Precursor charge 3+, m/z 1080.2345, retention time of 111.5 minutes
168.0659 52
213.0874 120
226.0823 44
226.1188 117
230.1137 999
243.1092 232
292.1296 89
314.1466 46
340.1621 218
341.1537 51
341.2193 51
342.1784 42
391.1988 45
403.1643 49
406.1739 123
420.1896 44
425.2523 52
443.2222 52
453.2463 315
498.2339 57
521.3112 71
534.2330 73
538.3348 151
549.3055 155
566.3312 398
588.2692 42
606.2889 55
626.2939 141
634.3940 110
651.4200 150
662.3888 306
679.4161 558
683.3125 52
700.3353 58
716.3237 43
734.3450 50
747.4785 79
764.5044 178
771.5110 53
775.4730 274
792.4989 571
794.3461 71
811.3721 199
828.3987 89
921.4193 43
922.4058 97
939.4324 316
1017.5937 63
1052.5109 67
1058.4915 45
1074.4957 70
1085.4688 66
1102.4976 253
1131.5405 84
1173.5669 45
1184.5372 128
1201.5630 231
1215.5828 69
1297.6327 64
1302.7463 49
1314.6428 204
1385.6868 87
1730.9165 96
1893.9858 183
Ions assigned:
213.0874  y2-17
226.1188  int(PQ)
230.1137  y2
243.1092  int(QN)
292.1296  int(QY)
314.1466  int(QQG)
340.1621  y3-18
341.2193  int(NLL)
342.1784  int(VNQ)
391.1988  int(QYV)
406.1739  int(NQY)
420.1896  int(QQY)
425.2523  a4
443.2222  int(TVNQ)
453.2463  b4
498.2339  int(PQGSQ)
534.2330  int(NQYQ)
538.3348  a5
549.3055  b5-17
566.3312  b5
626.2939  int(PQGSQQ)
651.4200  a6
662.3888  b6-17
679.4161  b6
764.5044  a7
775.4730  b7-17
792.4989  b7
1730.9165  b16
1893.9858  b17
Best hit: LPQNLLLPQGSQQGQQYVLAVTVNQYQPN
Reliability: strong
Modifications: none
Theoretical neutral mass: 3237.6782 Da
Mass error: +1.1 ppm
Matched intensity: 65%
Bonds covered: 7 of 28
Protein: Hemocyanin C-terminal domain-containing protein (g.40488, A0A1B6G827)
Measured neutral mass: 3237.682 Da
Termini: one end was not made by the enzyme
Order taken from the database: L1-N4, P8-Q16, V18-Q27, P28-N29

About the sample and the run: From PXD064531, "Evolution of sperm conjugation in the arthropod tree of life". Digestion of the proteins employed trypsin. The instrument in this experiment was Orbitrap Fusion Lumos.